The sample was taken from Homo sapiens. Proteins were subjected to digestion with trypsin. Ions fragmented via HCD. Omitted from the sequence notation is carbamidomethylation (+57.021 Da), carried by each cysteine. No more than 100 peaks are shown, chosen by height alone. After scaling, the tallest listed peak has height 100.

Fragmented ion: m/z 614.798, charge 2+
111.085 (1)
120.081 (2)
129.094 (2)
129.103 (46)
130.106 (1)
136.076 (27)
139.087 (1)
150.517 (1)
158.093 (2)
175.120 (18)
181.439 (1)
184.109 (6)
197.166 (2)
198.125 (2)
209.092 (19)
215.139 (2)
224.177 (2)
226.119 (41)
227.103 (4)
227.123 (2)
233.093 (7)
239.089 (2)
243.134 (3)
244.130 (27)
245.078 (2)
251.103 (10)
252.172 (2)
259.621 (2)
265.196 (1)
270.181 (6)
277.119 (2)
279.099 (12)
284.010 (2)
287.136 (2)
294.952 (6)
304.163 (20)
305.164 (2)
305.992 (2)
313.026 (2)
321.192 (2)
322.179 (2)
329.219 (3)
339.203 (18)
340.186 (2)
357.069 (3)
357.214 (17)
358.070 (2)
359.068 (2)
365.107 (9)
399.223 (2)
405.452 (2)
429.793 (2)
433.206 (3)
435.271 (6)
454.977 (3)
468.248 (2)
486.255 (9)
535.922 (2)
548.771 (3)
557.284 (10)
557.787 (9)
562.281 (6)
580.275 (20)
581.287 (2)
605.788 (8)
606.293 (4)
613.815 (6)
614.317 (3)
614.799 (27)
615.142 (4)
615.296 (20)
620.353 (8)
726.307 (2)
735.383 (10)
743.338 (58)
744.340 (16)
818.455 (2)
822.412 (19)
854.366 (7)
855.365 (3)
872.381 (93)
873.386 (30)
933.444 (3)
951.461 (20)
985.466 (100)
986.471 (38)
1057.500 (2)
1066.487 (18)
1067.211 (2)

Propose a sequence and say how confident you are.
DKLEYFEER, secure

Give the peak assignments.
175.120 y1
304.163 y2
433.206 y3
580.275 y4
743.338 y5
872.381 y6
985.466 y7
557.284 y8++
244.130 b2
357.214 b3
486.255 b4
158.093 y1-NH3
287.136 y2-NH3
726.307 y5-NH3
854.366 y6-H2O
548.771 y8-NH3++
226.119 b2-H2O
227.103 b2-NH3
339.203 b3-H2O
340.186 b3-NH3
468.248 b4-H2O
329.219 a3
605.788 prec-H2O++
614.799 prec++
215.139 internal-LE-CO
243.134 internal-LE
277.119 internal-FE
120.081 imm. F
136.076 imm. Y
227.123 b2-H2O M+1
305.164 y2 M+1
557.787 y8++ M+1
606.293 prec-H2O++ M+1
615.296 prec++ M+1
744.340 y5 M+1
855.365 y6-H2O M+1
873.386 y6 M+1
986.471 y7 M+1

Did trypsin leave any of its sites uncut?
1 skipped, after K2.

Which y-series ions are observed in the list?
y1, y2, y3, y4, y5, y6, y7 and y8.

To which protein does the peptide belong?
Atypical kinase COQ8A, mitochondrial (COQ8A, Q8NI60), residues 326 to 334.

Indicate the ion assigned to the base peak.
Assignment for m/z 985.466: y7, i.e. the last 7 residues (LEYFEER), charge 1+.